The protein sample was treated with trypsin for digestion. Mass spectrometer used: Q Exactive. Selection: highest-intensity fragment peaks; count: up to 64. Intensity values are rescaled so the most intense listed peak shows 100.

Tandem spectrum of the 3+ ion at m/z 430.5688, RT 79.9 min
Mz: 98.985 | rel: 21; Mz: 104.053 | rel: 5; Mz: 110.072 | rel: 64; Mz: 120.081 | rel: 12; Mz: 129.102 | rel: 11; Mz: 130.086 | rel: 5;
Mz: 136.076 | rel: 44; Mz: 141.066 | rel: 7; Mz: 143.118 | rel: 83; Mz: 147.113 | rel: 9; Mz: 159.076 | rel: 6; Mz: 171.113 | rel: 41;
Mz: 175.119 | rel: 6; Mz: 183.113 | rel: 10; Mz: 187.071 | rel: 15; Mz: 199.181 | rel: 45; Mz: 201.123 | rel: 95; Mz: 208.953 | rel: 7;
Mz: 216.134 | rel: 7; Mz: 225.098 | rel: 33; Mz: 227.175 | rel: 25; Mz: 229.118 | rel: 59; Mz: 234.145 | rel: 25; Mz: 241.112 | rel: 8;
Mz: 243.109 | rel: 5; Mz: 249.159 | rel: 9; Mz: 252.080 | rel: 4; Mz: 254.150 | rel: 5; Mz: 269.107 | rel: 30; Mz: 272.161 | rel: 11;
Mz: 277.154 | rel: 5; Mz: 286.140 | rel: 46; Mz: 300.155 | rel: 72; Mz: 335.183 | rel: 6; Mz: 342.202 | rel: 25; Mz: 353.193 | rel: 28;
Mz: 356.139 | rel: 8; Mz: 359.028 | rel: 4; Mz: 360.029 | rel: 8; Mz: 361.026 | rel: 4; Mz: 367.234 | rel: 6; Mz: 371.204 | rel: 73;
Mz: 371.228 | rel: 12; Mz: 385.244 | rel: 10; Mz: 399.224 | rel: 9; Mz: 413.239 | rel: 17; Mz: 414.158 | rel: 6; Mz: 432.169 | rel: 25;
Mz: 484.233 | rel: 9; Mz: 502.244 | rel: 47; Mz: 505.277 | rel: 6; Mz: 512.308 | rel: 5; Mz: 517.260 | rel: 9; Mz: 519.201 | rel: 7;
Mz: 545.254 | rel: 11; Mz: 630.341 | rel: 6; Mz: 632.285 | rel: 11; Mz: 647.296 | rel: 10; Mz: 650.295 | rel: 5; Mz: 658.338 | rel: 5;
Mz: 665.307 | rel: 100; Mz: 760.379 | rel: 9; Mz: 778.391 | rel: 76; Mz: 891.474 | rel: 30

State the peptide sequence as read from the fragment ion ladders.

For the precursor at m/z 430.5688 in charge state 3+, the neutral mass is 1288.685 Da.

Start at 19.018 (water plus a proton) and follow the y series from the C-terminus:
y1 147.113: +128.095 = K
y2 234.145: +87.032 = S
y3 371.204: +137.059 = H
y4 502.244: +131.040 = M
y5 665.307: +163.063 = Y
y6 778.391: +113.084 = L/I
y7 891.474: +113.083 = L/I
Between the last y ion and the whole peptide (MH+): 398.22 = unidentified residues

b series (read from the N-terminus; start 1.007, a proton):
b2 171.113: +170.106 = a gap that may be A + V, or G + L/I (this step gives no order)
b3 286.140: +115.027 = D
b4 399.224: +113.084 = L/I
b5 512.308: +113.084 = L/I

Together the steps give (170.106 Da)DLLLYMHSK, with each open stretch written as its mass. I and L are not distinguished.

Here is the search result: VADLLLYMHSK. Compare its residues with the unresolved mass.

- VA: calculated 170.106, observed 170.106
Whole peptide: calculated 1288.685 Da, measured 1288.685.

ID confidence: 99%
Labelled peaks:
y1 +K: 147.113
y2 +S: 234.145
y3 +H: 371.204
y4 +M: 502.244
y5 +Y: 665.307
y6 +L: 778.391
y7 +L: 891.474
b2 +VA: 171.113
b3 +D: 286.140
b4 +L: 399.224
b5 +L: 512.308
y1-H2O: 129.102
y1-NH3: 130.086
y2-H2O: 216.134
y3-H2O: 353.193
y4-H2O: 484.233
y5-H2O: 647.296
y6-H2O: 760.379
a2: 143.118
a4: 371.228
internal AD-CO: 159.076
internal AD: 187.071
internal LL-CO: 199.181
internal DL-CO: 201.123
internal HS: 225.098
internal LL: 227.175
internal DL: 229.118
internal MH-CO: 241.112
internal LY-CO: 249.159
internal MH: 269.107
internal LY: 277.154
internal ADL: 300.155
internal DLL: 342.202
internal MHS: 356.139
internal ADLL: 413.239
internal YMH: 432.169
internal YMHS: 519.201
internal LYMH: 545.254
M immonium: 104.053
H immonium: 110.072
Y immonium: 136.076